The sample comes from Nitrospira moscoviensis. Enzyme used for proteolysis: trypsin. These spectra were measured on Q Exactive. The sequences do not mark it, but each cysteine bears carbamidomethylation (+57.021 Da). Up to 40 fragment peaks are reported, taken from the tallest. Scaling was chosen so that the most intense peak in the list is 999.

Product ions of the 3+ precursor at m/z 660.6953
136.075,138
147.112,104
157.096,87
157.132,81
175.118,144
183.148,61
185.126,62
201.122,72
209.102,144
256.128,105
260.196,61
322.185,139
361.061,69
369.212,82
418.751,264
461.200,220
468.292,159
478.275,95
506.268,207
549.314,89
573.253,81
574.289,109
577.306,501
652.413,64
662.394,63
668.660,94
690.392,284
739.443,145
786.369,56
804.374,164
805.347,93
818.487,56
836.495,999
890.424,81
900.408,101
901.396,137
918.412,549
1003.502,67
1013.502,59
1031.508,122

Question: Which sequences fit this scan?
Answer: LPTFDTENLIPSALHAIK
Confidence: almost certain
Could also be: -

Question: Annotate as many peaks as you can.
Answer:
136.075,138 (unassigned)
147.112,104 (y1)
157.096,87 (unassigned)
157.132,81 (int(AL-CO))
175.118,144 (unassigned)
183.148,61 (a2)
185.126,62 (int(AL))
201.122,72 (unassigned)
209.102,144 (int(HA))
256.128,105 (int(PSA))
260.196,61 (y2)
322.185,139 (int(ALH))
361.061,69 (unassigned)
369.212,82 (int(IPSA))
418.751,264 (y8++)
461.200,220 (int(PTFD))
468.292,159 (y4)
478.275,95 (unassigned)
506.268,207 (int(PSALH))
549.314,89 (unassigned)
573.253,81 (unassigned)
574.289,109 (b5)
577.306,501 (int(PSALHA))
652.413,64 (y6)
662.394,63 (unassigned)
668.660,94 (unassigned)
690.392,284 (unassigned)
739.443,145 (y7)
786.369,56 (b7-H2O)
804.374,164 (b7)
805.347,93 (unassigned)
818.487,56 (y8-H2O)
836.495,999 (y8)
890.424,81 (a8)
900.408,101 (b8-H2O)
901.396,137 (b8-NH3)
918.412,549 (b8)
1003.502,67 (a9)
1013.502,59 (unassigned)
1031.508,122 (b9)

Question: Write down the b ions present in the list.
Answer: b5, b7, b8 and b9.